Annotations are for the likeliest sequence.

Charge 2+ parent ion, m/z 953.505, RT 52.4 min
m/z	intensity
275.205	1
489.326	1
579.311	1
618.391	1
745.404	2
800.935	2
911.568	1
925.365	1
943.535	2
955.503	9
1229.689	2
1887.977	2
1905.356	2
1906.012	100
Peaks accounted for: [(275.205, "y2"), (800.935, "y14^2"), (943.535, "y8"), (1229.689, "y11")]
Call: AAYLQ[Deamidated]ETGKPLDETLKK (high)
Modified residues: deamidation on Q5; Chemical formula: C85H140N20O29; Intensity explained: 6%; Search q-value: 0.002; Taxon: Homo sapiens; Observed mass: 1904.995 Da; Order not fixed by the main ion series: A1-Y3, L4-E6, T7-K9, P10-L15

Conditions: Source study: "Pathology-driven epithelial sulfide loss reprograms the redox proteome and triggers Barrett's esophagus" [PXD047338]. The origin of the sample is Homo sapiens. The sample: material: esophageal biopsy. enzyme=trypsin. Acquisition instrument: timsTOF Pro 2.